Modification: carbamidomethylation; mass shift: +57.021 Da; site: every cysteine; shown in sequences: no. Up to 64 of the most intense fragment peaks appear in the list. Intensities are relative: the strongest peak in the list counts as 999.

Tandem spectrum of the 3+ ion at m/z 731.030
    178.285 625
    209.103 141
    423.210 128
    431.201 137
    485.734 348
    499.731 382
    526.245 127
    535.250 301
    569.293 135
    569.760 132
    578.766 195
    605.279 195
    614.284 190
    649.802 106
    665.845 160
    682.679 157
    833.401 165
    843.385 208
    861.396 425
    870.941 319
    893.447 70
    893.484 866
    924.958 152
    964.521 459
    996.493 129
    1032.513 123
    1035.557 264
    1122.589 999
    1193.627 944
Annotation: 569.293 [y5], 893.484 [y8], 964.521 [y9], 1035.557 [y10], 1122.589 [y11], 1193.627 [y12], 665.845 [y13++], 870.941 [y17++], 996.493 [y20++], 861.396 [b10], 431.201 [b10++], 499.731 [b11++], 535.250 [b12++], 578.766 [b13++], 614.284 [b14++], 649.802 [b15++], 605.279 [b8-H2O], 843.385 [b10-H2O], 526.245 [b12-H2O++], 569.760 [b13-H2O++], 833.401 [a10], 209.103 [internal HA]
Likeliest peptide: GAAGGHTATHHASAAPARPQPVE
How sure: highly likely, 90%
Modifications: none; Matched intensity: 81%; Bond coverage: 9 of 22; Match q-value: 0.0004; Protein: Ribonuclease E (rne, P21513); Protein positions: 1039-1061; Organism: Escherichia coli; Stretches of unproven order: G1-A3, G4-H6, T7-H10, P16-R18, P19-E23

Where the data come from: Source species: Escherichia coli. Conditions of this sample: run type: fraction series; strain: K12; material: affinity pull-down eluate from cell lysate; genotype: SPA-tagged yacL; treatment: anti-FLAG pull-down, bait YacL; extract: sulfo-SDA crosslinked tryptic peptides, peptide size exclusion fraction; fraction: SEC fraction 09. The digestion used trypsin. The measurements were made on Orbitrap Fusion Lumos.